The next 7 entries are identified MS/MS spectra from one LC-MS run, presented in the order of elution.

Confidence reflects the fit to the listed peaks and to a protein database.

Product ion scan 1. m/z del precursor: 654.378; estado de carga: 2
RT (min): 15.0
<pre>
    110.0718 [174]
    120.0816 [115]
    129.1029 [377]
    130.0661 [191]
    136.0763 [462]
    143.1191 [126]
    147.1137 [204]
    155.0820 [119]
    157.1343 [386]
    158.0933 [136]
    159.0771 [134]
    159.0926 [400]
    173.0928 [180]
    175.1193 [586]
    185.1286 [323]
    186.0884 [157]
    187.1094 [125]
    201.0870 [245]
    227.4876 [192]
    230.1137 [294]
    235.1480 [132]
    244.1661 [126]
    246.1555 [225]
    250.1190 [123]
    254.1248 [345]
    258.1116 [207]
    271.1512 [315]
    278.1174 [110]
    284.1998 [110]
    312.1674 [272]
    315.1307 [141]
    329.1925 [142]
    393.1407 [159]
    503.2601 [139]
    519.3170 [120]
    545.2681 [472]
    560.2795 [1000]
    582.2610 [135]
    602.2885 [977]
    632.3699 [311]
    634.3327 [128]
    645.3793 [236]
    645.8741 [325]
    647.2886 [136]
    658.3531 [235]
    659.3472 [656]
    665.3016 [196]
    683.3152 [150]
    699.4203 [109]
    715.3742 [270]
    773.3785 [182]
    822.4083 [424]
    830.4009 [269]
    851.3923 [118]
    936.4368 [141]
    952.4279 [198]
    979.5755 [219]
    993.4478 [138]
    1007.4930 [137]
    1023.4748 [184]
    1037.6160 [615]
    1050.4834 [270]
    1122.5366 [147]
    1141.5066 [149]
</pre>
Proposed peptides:
1. NRPQIIVGTPGR	high, 90%
Annotated peaks: 158.0933 (y1-17), 175.1193 (y1), 254.1248 (b2-17), 271.1512 (b2), 312.1674 (y3-17), 329.1925 (y3), 519.3170 (y10^2), 645.3793 (parent-18^2), 645.8741 (parent-17^2), 699.4203 (y7), 979.5755 (b9), 1037.6160 (y10)
Apparently also in the isolation window: NAHSATTWSGQYVGGAEAR, 3+, precursor 654.97. Ions: 186.0884 (b2), 246.1555 (y2), 503.2601 (y5), 560.2795 (y6), 659.3472 (y7), 683.3152 (b7), 1007.4930 (y10), 1141.5066 (b11)

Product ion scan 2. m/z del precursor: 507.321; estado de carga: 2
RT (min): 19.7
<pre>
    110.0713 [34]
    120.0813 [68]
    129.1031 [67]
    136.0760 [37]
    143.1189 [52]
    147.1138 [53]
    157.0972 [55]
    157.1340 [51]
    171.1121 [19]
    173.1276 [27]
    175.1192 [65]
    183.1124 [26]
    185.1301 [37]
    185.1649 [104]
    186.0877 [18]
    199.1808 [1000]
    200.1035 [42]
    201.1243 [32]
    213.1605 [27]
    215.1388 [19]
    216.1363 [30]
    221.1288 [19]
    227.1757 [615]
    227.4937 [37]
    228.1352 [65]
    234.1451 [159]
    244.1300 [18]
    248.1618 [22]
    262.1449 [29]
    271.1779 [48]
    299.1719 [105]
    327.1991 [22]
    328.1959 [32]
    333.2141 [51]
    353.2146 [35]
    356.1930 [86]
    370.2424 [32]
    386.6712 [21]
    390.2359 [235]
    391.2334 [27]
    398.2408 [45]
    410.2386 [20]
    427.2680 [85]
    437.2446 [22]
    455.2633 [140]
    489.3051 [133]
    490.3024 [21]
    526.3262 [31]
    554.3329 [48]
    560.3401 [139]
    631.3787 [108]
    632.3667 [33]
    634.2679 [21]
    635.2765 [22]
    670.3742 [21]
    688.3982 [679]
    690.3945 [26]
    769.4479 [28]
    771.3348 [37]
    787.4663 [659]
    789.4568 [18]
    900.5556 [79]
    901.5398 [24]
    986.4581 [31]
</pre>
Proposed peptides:
1. LLVGAAVGVSK	very high, 99%
Annotated peaks: 129.1031 (y1-18), 143.1189 (int AV-28), 147.1138 (y1), 157.0972 (int VG), 171.1121 (int AV), 185.1649 (int LV-28), 199.1808 (a2), 200.1035 (int GAA), 213.1605 (int LV), 216.1363 (y2-18), 227.1757 (b2), 228.1352 (int VGA), 234.1451 (y2), 244.1300 (int GVS), 299.1719 (int VGAA), 333.2141 (y3), 390.2359 (y4), 489.3051 (y5), 560.3401 (y6), 631.3787 (y7), 688.3982 (y8), 787.4663 (y9), 900.5556 (y10)

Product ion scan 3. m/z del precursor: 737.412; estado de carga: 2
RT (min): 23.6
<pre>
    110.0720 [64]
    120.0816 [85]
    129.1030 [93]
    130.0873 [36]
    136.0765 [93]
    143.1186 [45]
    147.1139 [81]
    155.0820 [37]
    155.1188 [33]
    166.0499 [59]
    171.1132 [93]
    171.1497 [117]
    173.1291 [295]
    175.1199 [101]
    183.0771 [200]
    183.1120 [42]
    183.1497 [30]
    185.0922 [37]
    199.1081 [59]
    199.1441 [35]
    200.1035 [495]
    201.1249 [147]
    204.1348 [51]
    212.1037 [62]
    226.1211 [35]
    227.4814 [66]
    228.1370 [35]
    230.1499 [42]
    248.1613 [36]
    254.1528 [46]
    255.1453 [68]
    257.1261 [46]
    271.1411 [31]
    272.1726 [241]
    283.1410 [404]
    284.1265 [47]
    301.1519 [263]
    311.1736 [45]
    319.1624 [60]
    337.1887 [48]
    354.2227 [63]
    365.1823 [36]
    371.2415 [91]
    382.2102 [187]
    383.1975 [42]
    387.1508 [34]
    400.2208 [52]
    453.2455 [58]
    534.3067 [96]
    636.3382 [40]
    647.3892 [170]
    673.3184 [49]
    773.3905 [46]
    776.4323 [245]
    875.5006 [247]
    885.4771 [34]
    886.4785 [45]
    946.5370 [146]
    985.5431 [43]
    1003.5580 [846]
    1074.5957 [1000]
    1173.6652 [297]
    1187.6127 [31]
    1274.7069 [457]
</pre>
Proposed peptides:
1. AQTVAGAVELYVPR	high, 90%
Annotated peaks: 136.0765 (immonium Y), 143.1186 (int VA-28), 171.1132 (int VA), 173.1291 (int TV-28), 175.1199 (y1), 183.0771 (b2-17), 183.1120 (int TV-18), 200.1035 (b2), 201.1249 (int TV), 228.1370 (int VAG), 255.1453 (y2-17), 272.1726 (y2), 283.1410 (b3-18), 284.1265 (b3-17), 301.1519 (b3), 371.2415 (y3), 382.2102 (b4-18), 383.1975 (b4-17), 400.2208 (b4), 453.2455 (b5-18), 534.3067 (y4), 647.3892 (y5), 776.4323 (y6), 875.5006 (y7), 946.5370 (y8), 985.5431 (y9-18), 1003.5580 (y9), 1074.5957 (y10), 1173.6652 (y11), 1274.7069 (y12)

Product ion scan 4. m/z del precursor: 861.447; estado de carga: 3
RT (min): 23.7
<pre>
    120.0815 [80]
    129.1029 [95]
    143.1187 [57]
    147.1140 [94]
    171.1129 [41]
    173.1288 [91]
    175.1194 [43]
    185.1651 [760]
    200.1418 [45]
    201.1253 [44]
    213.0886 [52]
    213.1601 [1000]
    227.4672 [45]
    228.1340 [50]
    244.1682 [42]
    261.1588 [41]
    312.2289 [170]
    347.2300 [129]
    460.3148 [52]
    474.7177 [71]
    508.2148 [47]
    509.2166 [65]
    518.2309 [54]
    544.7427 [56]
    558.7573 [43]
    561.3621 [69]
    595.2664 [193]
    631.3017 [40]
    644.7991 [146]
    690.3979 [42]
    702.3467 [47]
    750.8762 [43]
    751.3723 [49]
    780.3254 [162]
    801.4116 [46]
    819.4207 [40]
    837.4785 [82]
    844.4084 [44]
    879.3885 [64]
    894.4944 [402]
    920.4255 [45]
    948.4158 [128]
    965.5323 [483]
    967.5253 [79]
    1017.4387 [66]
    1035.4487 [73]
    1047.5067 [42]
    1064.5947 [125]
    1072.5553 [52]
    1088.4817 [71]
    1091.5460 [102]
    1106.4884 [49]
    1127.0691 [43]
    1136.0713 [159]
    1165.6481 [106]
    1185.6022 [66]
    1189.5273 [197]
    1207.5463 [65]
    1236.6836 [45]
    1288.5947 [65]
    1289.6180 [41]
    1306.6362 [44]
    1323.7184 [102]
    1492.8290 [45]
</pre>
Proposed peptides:
1. VIVPDSAHGTNPASATVAGFETITVK	high, 90%
Annotated peaks: 120.0815 (immonium F), 129.1029 (y1-18), 143.1187 (int VA-28), 147.1140 (y1), 171.1129 (int VA), 173.1288 (int TV-28), 185.1651 (a2), 201.1253 (int TV), 213.0886 (int PD), 213.1601 (b2), 228.1340 (int VAG), 312.2289 (b3), 347.2300 (y3), 460.3148 (y4), 508.2148 (int PDSAH), 561.3621 (y5), 690.3979 (y6), 750.8762 (b16-18^2), 751.3723 (b16-17^2), 837.4785 (y7), 894.4944 (y8), 965.5323 (y9), 1064.5947 (y10), 1091.5460 (b11), 1127.0691 (y23-18^2), 1136.0713 (y23^2), 1165.6481 (y11), 1185.6022 (y24^2), 1236.6836 (y12), 1323.7184 (y13)

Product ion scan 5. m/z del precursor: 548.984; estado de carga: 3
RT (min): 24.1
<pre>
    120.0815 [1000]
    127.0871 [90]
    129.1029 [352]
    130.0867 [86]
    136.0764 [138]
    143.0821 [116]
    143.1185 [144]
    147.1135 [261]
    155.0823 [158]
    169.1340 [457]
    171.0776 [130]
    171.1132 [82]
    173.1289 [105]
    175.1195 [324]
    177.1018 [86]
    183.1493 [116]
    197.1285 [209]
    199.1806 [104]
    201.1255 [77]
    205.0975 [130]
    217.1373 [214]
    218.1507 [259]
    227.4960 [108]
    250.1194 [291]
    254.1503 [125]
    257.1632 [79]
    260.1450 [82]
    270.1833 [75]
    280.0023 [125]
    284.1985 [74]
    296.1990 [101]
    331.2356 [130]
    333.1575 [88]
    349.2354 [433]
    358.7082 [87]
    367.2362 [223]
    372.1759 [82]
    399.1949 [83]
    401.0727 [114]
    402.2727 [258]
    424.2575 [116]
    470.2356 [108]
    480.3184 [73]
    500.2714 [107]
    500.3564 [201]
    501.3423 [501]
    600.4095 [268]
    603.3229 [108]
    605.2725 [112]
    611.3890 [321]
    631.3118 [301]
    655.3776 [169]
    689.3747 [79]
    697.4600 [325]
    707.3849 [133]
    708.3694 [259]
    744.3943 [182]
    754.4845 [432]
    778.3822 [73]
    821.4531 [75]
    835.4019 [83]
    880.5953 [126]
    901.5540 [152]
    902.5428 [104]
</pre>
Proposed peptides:
1. IMKEEIFGPVVAIAK	very high, 99%
Annotated peaks: 120.0815 (immonium F), 127.0871 (int GP-28), 129.1029 (y1-18), 130.0867 (y1-17), 143.1185 (int VA-28), 147.1135 (y1), 155.0823 (int GP), 169.1340 (int PV-28), 171.1132 (int VA), 177.1018 (int FG-28), 197.1285 (int PV), 201.1255 (y2-17), 205.0975 (int FG), 217.1373 (a2), 218.1507 (y2), 254.1503 (int GPV), 260.1450 (int MK), 270.1833 (int VVA), 284.1985 (int VAI), 296.1990 (int PVV), 331.2356 (y3), 349.2354 (y7^2), 367.2362 (int PVVA), 372.1759 (int EEI), 402.2727 (y4), 480.3184 (int PVVAI), 500.2714 (int KEEI), 501.3423 (y5), 600.4095 (y6), 603.3229 (a5), 631.3118 (b5), 697.4600 (y7), 744.3943 (b6), 754.4845 (y8), 901.5540 (y9)

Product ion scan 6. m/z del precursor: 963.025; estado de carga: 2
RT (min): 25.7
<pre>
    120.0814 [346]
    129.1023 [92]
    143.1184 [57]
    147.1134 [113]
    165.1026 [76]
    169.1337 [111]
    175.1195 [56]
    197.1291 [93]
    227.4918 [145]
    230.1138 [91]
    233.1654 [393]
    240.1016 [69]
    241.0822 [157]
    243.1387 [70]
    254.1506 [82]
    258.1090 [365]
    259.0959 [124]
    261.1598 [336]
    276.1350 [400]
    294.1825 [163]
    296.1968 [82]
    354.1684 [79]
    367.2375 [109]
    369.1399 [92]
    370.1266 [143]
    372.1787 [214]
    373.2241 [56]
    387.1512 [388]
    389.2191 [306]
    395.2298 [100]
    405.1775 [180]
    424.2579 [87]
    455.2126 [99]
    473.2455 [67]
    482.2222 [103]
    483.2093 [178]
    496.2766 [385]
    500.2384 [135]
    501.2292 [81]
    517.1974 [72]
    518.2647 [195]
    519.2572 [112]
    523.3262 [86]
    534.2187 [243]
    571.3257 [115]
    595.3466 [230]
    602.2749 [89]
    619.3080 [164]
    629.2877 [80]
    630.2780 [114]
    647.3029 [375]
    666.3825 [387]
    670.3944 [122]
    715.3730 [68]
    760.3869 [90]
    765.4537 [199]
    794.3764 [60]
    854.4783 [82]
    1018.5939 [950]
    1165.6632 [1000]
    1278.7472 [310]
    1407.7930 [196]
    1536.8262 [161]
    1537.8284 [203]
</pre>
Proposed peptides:
1. IFQEEIFGPVVAVTTFK	very high, 99%
Annotated peaks: 120.0814 (immonium F), 129.1023 (y1-18), 147.1134 (y1), 169.1337 (int PV-28), 197.1291 (int PV), 230.1138 (int QE-28), 233.1654 (a2), 254.1506 (int GPV), 258.1090 (int QE), 261.1598 (b2), 276.1350 (int FQ), 294.1825 (y2), 296.1968 (int PVV), 354.1684 (int EEI-18), 367.2375 (int PVVA), 369.1399 (int QEE-18), 372.1787 (int EEI), 387.1512 (int QEE), 389.2191 (b3), 395.2298 (y3), 405.1775 (int FQE), 496.2766 (y4), 500.2384 (int QEEI), 518.2647 (b4), 534.2187 (int FQEE), 595.3466 (y5), 619.3080 (a5), 629.2877 (b5-18), 630.2780 (b5-17), 647.3029 (b5), 666.3825 (y6), 760.3869 (b6), 765.4537 (y7), 1018.5939 (y10), 1165.6632 (y11), 1278.7472 (y12), 1407.7930 (y13), 1536.8262 (y14), 1537.8284 (y14 isotope)

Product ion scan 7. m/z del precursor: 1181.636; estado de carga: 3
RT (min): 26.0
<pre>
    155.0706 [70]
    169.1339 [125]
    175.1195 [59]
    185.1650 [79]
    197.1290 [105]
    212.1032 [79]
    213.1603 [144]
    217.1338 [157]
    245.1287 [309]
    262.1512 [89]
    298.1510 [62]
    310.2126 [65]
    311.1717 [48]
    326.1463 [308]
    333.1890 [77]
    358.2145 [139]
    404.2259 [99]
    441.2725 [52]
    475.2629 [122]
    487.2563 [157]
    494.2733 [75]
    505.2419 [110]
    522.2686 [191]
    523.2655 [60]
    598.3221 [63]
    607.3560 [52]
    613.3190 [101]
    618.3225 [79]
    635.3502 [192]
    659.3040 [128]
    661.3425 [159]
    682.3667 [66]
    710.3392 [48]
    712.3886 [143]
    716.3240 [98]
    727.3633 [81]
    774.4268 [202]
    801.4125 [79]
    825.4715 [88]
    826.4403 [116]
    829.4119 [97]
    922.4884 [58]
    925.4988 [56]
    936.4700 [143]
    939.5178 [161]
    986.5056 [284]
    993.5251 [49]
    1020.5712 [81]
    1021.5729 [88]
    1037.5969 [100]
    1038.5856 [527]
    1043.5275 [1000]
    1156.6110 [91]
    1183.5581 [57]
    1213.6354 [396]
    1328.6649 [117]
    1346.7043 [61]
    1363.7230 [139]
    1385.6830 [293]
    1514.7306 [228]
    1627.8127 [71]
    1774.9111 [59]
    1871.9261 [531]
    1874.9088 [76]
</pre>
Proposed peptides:
1. IVVENGVLNVPNNPVIPFIEGDGIGPDIWAAASR	high, 90%
Annotated peaks: 169.1339 (int VP-28), 175.1195 (y1), 185.1650 (a2), 197.1290 (int VP), 212.1032 (int PN), 213.1603 (b2), 217.1338 (int PF-28), 245.1287 (int PF), 262.1512 (y2), 310.2126 (int PVI), 311.1717 (int NVP), 326.1463 (int PNN), 333.1890 (y3), 358.2145 (int IPF), 404.2259 (y4), 441.2725 (b4), 475.2629 (y5), 487.2563 (int PFIE), 522.2686 (y10^2), 635.3502 (int PNNPVI), 659.3040 (int PFIEGD), 661.3425 (y6), 774.4268 (y7), 936.4700 (y18^2), 986.5056 (y9), 1020.5712 (b10-17), 1021.5729 (b10-17 isotope), 1037.5969 (b10), 1043.5275 (y10), 1156.6110 (y11), 1213.6354 (y12), 1328.6649 (y13), 1385.6830 (y14), 1514.7306 (y15), 1627.8127 (y16), 1871.9261 (y18)

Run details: Enzymatic digestion was performed using trypsin. Precursors were fragmented using HCD; instrument: Q Exactive HF.